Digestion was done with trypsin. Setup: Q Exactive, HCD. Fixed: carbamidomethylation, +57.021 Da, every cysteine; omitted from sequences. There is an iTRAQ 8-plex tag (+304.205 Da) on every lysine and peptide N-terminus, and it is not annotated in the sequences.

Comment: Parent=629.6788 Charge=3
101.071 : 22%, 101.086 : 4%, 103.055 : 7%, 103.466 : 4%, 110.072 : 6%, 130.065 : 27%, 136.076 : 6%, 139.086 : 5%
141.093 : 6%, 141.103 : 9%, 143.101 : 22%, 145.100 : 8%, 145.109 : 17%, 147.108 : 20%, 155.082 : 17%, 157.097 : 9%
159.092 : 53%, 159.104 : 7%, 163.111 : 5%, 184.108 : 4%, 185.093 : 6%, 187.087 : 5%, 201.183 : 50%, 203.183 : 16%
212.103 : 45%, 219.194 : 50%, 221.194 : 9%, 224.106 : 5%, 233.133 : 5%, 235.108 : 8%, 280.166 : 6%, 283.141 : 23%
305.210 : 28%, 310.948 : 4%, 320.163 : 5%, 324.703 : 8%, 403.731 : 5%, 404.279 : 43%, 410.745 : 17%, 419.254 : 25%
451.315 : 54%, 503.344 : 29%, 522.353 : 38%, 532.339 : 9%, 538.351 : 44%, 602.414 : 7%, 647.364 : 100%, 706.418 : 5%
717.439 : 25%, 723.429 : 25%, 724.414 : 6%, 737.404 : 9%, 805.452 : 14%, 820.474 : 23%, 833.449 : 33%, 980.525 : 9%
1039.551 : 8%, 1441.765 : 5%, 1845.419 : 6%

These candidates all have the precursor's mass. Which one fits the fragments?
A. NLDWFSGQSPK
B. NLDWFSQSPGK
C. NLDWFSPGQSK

It's C: NLDWFSPGQSK.

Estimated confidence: very strong
Assignments: 451.315 is y1+, 538.351 is y2+, 723.429 is y4+, 820.474 is y5+, 410.745 is y5++, 419.254 is b1+, 532.339 is b2+, 647.364 is b3+, 833.449 is b4+, 980.525 is b5+, 324.703 is y3-H2O++, 805.452 is a4+, 283.141 is int(PGQ), 101.071 is Imm-Q, 159.092 is Imm-W, 305.210 is whole tag